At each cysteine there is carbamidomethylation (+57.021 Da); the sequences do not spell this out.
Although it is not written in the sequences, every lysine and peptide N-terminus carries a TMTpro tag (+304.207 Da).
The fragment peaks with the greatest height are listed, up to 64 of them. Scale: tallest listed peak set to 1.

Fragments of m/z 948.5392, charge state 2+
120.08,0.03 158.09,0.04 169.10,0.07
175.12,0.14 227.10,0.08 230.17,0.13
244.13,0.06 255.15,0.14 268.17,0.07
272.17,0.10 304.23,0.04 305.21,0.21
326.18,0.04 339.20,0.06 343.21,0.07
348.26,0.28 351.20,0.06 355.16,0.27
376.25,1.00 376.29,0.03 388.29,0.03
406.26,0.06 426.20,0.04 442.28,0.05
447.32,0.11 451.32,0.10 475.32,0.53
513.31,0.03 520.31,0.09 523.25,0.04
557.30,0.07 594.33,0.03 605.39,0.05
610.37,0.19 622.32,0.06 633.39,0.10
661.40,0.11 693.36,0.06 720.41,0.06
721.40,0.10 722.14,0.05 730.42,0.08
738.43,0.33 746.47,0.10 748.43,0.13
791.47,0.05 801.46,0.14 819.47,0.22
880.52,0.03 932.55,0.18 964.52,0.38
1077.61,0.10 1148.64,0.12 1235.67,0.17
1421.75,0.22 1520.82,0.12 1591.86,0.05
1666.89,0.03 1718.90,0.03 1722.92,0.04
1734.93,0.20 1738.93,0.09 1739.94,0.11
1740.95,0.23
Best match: AVWSALPEQPAVAPR, probability 99%
Molecular formula: C81[13C]7H139N21[15N]2O23
Theoretical neutral mass: 1895.0590 Da
Error: +2.6 ppm
Matched intensity: 76%
Source protein: Sesquipedalian-1 (Pheta1, D3ZL52)
Residues: 158-172
Organism: Rattus norvegicus
Measured neutral mass: 1895.064 Da
Annotation:
158.09	y1-17
169.10	PA internal
175.12	y1
227.10	PE internal
255.15	y2-17
268.17	PAV internal
272.17	y2
305.21	whole tag
326.18	y3-17
339.20	PAVA internal
343.21	y3
348.26	a1
355.16	PEQ internal
376.25	b1
426.20	EQPA internal
442.28	y4
447.32	a2
475.32	b2
513.31	y5
523.25	PEQPA internal
610.37	y6
622.32	PEQPAV internal
661.40	b3
721.40	y7-17
730.42	b4-18
738.43	y7
748.43	b4
791.47	a5
801.46	b5-18
819.47	b5
932.55	b6
964.52	y9
1077.61	y10
1148.64	y11
1235.67	y12
1421.75	y13
1520.82	y14

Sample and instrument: Material from Rattus norvegicus was analysed. Sample details: material: whole brain. Protein digestion was performed with trypsin. The fragmentation method was HCD, and the measurements were made on Orbitrap Fusion.